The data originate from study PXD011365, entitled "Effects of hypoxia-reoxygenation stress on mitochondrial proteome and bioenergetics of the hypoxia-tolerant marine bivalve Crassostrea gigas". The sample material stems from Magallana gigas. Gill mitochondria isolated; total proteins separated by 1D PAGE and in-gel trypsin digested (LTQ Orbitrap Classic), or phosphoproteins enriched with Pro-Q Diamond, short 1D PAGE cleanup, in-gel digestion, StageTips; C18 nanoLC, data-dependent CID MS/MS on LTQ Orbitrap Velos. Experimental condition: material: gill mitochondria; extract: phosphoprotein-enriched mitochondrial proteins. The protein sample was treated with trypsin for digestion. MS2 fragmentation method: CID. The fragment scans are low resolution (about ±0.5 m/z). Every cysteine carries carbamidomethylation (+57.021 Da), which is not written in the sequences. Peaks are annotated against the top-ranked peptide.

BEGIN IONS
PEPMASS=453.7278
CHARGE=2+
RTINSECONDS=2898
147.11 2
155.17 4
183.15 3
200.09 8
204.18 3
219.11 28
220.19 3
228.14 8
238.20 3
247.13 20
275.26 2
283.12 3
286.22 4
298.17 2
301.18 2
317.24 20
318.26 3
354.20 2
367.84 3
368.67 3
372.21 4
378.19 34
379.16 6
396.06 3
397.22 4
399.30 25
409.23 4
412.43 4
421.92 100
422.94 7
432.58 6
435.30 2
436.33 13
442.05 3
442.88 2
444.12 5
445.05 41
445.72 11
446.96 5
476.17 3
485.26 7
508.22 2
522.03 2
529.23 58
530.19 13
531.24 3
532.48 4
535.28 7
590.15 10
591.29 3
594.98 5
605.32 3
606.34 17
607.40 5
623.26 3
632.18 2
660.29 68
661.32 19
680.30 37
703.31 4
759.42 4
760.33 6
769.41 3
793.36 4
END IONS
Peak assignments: [(147.11, "y1+"), (204.18, "y2+"), (317.24, "y3+"), (529.23, "y5+"), (660.29, "y6+"), (759.42, "y7+"), (247.13, "b2+"), (378.19, "b3+"), (590.15, "b5+"), (703.31, "b6+"), (760.33, "b7+"), (219.11, "a2+"), (445.05, "prec-H2O++"), (379.16, "b3+ M+1"), (530.19, "y5+ M+1"), (591.29, "b5+ M+1"), (661.32, "y6+ M+1")]
Interpretation: M[Oxidation]VMPDIGK (confidence 90%)
Formula: C38H67N9O12S2
Calculated monoisotopic mass: 905.4351 Da
Mass error: +6.6 ppm
Intensity explained: 49%
Backbone bonds with an ion: 6 of 7
Neutral mass: 905.441 Da